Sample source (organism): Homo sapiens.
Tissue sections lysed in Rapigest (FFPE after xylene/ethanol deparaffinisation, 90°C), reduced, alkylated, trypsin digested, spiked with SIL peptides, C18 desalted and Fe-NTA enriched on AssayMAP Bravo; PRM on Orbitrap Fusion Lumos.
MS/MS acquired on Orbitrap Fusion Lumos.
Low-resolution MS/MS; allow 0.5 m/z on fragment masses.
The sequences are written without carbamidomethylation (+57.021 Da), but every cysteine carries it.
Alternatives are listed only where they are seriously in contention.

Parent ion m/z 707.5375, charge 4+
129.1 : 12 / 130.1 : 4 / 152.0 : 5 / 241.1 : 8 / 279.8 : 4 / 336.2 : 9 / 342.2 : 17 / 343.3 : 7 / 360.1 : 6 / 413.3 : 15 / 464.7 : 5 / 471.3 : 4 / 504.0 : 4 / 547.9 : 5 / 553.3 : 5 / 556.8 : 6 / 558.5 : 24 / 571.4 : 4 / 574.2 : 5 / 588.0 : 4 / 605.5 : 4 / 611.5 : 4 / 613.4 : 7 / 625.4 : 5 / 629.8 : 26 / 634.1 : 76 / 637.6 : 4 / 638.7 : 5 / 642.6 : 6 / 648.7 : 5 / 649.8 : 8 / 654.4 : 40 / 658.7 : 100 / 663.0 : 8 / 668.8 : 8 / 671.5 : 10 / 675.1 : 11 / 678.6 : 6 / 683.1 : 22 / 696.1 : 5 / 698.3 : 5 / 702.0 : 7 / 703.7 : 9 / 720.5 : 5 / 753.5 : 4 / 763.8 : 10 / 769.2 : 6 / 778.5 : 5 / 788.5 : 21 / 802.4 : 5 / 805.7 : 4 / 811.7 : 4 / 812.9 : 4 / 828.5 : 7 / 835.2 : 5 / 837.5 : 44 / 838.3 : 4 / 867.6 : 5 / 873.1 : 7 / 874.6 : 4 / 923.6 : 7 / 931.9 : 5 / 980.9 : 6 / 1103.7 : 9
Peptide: KANDES[Phospho]NEHSDVIDS[Phospho]QELSKVS[Phospho]R [80%]; KANDESNEHS[Phospho]DVIDS[Phospho]QELSKVS[Phospho]R [10%]
Positional isomers that this scan does not fully resolve.
Species: Homo sapiens
Measured neutral mass: 2826.121 Da
Annotated peaks (top candidate):
336.2 y6-H3PO4^2+
342.2 y2
464.7 y8-H3PO4^2+
471.3 y4-H3PO4
547.9 b10-H3PO4^2+
558.5 y5-H3PO4 or b5
605.5 b11-H3PO4^2+
654.4 b11^2+
671.5 y6-H3PO4
683.1 p-H3PO4^4+
703.7 b12^2+
763.8 b20-H3PO4^3+
812.9 y14-H3PO4^2+
980.9 b17-H3PO4^2+